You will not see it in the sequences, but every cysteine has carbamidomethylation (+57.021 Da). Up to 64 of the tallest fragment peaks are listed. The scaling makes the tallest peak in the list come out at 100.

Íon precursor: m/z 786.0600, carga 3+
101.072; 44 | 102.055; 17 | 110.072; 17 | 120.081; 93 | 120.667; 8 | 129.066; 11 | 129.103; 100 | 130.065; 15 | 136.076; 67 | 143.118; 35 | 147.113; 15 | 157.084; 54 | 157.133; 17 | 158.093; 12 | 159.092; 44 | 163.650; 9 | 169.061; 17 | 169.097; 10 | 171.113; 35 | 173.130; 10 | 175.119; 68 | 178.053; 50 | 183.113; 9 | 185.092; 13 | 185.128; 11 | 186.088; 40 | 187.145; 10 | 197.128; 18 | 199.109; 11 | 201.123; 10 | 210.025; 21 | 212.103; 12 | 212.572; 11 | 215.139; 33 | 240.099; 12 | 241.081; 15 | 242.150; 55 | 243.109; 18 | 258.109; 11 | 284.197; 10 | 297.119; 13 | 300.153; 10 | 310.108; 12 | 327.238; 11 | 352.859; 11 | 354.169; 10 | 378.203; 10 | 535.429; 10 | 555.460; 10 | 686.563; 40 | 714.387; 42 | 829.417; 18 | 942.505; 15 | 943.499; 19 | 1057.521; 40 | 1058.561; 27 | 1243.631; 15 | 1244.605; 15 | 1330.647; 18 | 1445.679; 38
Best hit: ANQELGLALDSWDLDFYTKR at M+1, 90%
Modified residues: none
Matched intensity: 46%
Cleavages seen: 9 of 19
Ions assigned:
101.072; 44 immonium Q | 102.055; 17 immonium E | 110.072; 17 none | 120.081; 93 immonium F | 120.667; 8 none | 129.066; 11 none | 129.103; 100 none | 130.065; 15 none | 136.076; 67 immonium Y | 143.118; 35 none | 147.113; 15 none | 157.084; 54 none | 157.133; 17 none | 158.093; 12 a2 | 159.092; 44 immonium W | 163.650; 9 none | 169.061; 17 b2-NH3 | 169.097; 10 none | 171.113; 35 none | 173.130; 10 none | 175.119; 68 y1 | 178.053; 50 none | 183.113; 9 none | 185.092; 13 none | 185.128; 11 none | 186.088; 40 b2 | 187.145; 10 none | 197.128; 18 none | 199.109; 11 none | 201.123; 10 none | 210.025; 21 none | 212.103; 12 none | 212.572; 11 none | 215.139; 33 none | 240.099; 12 none | 241.081; 15 none | 242.150; 55 int GLA | 243.109; 18 none | 258.109; 11 none | 284.197; 10 int LGL | 297.119; 13 b3-NH3 | 300.153; 10 none | 310.108; 12 none | 327.238; 11 none | 352.859; 11 none | 354.169; 10 none | 378.203; 10 none | 535.429; 10 none | 555.460; 10 none | 686.563; 40 none | 714.387; 42 y5 | 829.417; 18 y6 | 942.505; 15 y7 | 943.499; 19 none | 1057.521; 40 y8 | 1058.561; 27 none | 1243.631; 15 y9 | 1244.605; 15 none | 1330.647; 18 y10 | 1445.679; 38 y11

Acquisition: Taxon: Homo sapiens. Recorded for this sample: material: peripheral blood mononuclear cells; treatment: inflammatory stimulation plus dexamethasone; extract: cytoplasmic proteins. For digestion, trypsin was used. Acquired with HCD fragmentation.